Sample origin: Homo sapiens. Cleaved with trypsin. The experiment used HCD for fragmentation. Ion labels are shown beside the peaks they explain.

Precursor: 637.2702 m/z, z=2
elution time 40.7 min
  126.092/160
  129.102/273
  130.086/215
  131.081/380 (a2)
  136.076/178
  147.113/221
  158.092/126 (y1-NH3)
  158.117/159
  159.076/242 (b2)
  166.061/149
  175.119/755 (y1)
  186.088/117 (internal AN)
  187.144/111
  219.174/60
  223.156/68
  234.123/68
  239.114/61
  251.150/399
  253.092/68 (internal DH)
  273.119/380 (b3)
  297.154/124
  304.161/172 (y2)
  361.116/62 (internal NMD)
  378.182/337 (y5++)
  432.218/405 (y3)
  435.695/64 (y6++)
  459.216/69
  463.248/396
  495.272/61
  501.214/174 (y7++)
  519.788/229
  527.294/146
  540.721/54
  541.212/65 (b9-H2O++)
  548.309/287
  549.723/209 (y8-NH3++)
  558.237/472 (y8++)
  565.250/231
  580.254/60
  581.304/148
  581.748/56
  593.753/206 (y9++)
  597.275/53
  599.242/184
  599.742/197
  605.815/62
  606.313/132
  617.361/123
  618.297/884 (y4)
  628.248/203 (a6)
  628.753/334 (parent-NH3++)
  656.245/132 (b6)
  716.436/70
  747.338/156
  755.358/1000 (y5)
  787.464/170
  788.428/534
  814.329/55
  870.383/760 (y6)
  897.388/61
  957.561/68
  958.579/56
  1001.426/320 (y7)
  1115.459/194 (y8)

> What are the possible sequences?
SANMDHWQQ(deam)R (high)

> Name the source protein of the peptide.
Methionine adenosyltransferase 2 subunit beta (MAT2B, Q9NZL9), residues 210 to 219.

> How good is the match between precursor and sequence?
The error is -3.7 ppm relative to the theoretical m/z of 637.2726.

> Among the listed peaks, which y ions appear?
y1, y2, y3, y4, y5, y6, y7, y8 and y9.

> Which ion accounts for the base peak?
Identity of m/z 755.358: y5 - the last 5 residues (HWQQR), charge 1+.